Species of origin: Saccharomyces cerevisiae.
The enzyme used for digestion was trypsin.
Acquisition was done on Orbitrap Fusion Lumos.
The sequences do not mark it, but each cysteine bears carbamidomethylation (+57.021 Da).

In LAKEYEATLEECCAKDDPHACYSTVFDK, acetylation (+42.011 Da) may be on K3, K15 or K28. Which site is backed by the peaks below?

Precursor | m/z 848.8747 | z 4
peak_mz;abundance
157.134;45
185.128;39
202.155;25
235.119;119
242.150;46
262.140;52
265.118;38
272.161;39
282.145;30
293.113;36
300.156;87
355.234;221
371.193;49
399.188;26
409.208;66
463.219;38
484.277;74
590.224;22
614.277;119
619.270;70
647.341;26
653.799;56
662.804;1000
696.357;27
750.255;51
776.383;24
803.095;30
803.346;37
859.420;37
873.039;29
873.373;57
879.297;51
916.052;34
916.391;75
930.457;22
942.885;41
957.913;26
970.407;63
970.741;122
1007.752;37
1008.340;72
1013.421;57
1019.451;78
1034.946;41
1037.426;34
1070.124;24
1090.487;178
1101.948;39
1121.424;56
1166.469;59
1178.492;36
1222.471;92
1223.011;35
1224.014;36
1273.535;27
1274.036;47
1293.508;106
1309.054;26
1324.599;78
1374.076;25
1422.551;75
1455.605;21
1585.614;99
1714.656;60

Checked against b3 at 355.234, b4 at 484.277 and y24+++ at 970.407: K3 fits, no fit for K15. Placement on K3 fits b3 at 355.234, y11++ at 662.804 and y9 at 1090.487; placement on K28 does not. The location is K3: LAK(ac)EYEATLEECCAKDDPHACYSTVFDK.

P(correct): 90%
Explained peaks: y2 262.140, y3 409.208, y6 696.357, y7 859.420, y8 1019.451, y9 1090.487, y10++ 614.277, y11 1324.599, y11++ 662.804, y17++ 1037.426, y18++ 1101.948, y19++ 1166.469, y20++ 1223.011, y21++ 1273.535, y22++ 1309.054, y22+++ 873.039, y23+++ 916.052, y24+++ 970.407, y25+++ 1013.421, y26+++ 1070.124, b2 185.128, b3 355.234, b4 484.277, b5 647.341, b6 776.383, b17++ 1034.946, y11-H2O++ 653.799, b8-H2O 930.457, a2 157.134, int PH 235.119, int AK(ac) 242.150, int EY-CO 265.118, int K(ac)E-CO 272.161, int K(ac)E-H2O 282.145, int EY 293.113, int K(ac)E 300.156, int AK(ac)E 371.193, int K(ac)EY 463.219, y22+++ isotope 873.373, y23+++ isotope 916.391, y24+++ isotope 970.741, y21++ isotope 1274.036